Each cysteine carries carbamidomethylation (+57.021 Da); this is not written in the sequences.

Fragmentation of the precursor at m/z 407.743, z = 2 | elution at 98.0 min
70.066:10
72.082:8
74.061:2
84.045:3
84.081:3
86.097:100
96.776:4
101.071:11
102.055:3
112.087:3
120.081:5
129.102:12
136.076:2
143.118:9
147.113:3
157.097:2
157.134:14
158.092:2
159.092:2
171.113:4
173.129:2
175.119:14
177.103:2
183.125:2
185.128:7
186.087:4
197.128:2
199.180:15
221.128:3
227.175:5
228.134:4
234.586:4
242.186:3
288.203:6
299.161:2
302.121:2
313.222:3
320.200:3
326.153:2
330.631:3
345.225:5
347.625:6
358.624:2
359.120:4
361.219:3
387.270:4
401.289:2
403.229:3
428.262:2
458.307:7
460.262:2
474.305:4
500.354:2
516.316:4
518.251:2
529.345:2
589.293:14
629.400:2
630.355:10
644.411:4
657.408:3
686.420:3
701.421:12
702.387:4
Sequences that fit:
1. ALENVIR (prob. 35%)
2. LAGDLGLR (prob. 20%)
3. something else (prob. 45%)
The evidence is split between these peptides.
Neutral mass: 813.471 Da
Assigned peaks (best match):
175.12,y1 +R
288.20,y2 +I
387.27,y3 +V
630.36,y5 +EN
185.13,b2 +AL
158.09,y1-NH3
157.13,a2
72.08,imm. V
84.05,imm. E-H2O
86.10,imm. L/I
102.06,imm. E
112.09,imm. R-NH3

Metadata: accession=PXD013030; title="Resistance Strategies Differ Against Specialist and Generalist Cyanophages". Enzymatic digestion was performed using trypsin. The instrument in this experiment was Q Exactive; ions were fragmented by HCD.